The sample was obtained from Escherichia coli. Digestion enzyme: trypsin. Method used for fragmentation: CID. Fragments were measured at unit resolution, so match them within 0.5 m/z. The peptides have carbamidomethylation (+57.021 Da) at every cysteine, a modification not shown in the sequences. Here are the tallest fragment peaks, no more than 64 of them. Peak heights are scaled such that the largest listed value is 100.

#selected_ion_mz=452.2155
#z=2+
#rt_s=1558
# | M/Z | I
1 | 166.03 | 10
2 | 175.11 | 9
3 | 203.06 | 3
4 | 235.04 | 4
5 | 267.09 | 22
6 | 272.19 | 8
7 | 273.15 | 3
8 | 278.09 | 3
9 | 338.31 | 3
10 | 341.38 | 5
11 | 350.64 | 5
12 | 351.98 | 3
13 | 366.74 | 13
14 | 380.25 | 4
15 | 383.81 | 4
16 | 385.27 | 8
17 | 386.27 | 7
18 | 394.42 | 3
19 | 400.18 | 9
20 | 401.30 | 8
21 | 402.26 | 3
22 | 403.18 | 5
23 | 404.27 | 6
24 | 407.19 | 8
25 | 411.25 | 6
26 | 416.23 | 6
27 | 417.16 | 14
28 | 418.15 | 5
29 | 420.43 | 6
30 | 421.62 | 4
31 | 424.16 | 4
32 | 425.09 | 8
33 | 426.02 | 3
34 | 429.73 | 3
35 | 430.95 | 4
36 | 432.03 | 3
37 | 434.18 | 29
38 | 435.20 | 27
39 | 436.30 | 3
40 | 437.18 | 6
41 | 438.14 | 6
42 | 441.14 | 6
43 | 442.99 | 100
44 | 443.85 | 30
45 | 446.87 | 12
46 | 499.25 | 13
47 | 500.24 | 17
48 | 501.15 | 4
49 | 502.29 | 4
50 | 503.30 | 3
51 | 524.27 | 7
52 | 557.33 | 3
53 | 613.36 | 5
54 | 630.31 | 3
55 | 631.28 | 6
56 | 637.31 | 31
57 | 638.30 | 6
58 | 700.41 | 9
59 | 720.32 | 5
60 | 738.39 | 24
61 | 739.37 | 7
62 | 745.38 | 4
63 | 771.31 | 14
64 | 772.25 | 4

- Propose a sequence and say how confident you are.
  SAEHVLTM(+15.99) (confidence 99%)

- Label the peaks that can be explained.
  166.03	y1
267.09	y2
380.25	y3
407.19	b4-H2O
425.09	b4
442.99	prec-H2O++
524.27	b5
637.31	b6
638.30	b6 isotope
720.32	b7-H2O
738.39	b7
739.37	b7 isotope
745.38	y6

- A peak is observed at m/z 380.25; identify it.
  The peak at m/z 380.25 belongs to y3, i.e. the last 3 residues (LTM), charge 1+.